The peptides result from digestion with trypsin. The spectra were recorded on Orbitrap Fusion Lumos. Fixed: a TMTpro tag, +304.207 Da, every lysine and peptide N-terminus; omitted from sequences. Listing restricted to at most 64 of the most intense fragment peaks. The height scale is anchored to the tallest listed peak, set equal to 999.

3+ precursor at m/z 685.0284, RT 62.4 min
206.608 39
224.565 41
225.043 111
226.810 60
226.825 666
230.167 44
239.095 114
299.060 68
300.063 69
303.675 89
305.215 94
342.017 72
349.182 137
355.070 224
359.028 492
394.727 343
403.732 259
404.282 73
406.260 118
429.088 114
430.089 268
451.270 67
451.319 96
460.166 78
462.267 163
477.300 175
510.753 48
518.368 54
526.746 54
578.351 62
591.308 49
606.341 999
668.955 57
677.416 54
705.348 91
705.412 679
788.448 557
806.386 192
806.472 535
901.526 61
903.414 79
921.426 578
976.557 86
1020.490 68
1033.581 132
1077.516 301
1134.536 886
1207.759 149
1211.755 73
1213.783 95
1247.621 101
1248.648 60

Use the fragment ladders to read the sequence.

Neutral mass 2052.063 Da (precursor m/z 685.0284, 3+).

y series, C-terminal end first, starting from the mass of water plus a proton (19.018):
y ion 349.182: +330.164 = an unresolved gap
y ion 462.267: +113.085 = L/I
y ion 591.308: +129.041 = E
y ion 705.348: +114.040 = N
y ion 806.386: +101.038 = T
y ion 921.426: +115.040 = D
y ion 1020.490: +99.064 = V
y ion 1077.516: +57.026 = G
y ion 1134.536: +57.020 = G
y ion 1247.621: +113.085 = L/I
How far from the last y ion to MH+? 805.45 = an unresolved gap

b ions, from the N-terminus, starting at a proton (1.007):
b1 406.260: +405.253 = T with the terminal +304.21
b2 477.300: +71.040 = A
b3 606.341: +129.041 = E
b4 705.412: +99.071 = V
b ion 976.557: +271.145 = a gap that fits D + R (order open)
b ion 1033.581: +57.024 = G

The complement of y 1247.621 lies 101.04 from b 705.412: T

The steps fix TAEVTLGGVDTNEL{330.164}, where a mass stands for residues that they leave open. Mass does not tell L from I, so L stands for either.

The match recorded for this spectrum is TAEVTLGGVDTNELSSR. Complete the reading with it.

The gap of 330.164 is SSR, calculated 330.165.
Its calculated mass is 2052.066 Da, and the precursor gives 2052.063.

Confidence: confident, 98%
Ions assigned: 349.182 = y(3) | 462.267 = y(4) | 591.308 = y(5) | 705.348 = y(6) | 806.386 = y(7) | 921.426 = y(8) | 1020.490 = y(9) | 510.753 = y(9)²⁺ | 1077.516 = y(10) | 1134.536 = y(11) | 1247.621 = y(12) | 406.260 = b(1) | 477.300 = b(2) | 606.341 = b(3) | 705.412 = b(4) | 976.557 = b(7) | 1033.581 = b(8) | 903.414 = y(8)-H2O | 788.448 = b(5)-H2O | 901.526 = b(6)-H2O | 578.351 = a(3) | 677.416 = a(4) | 460.166 = internal-DTNE | 305.215 = tag ion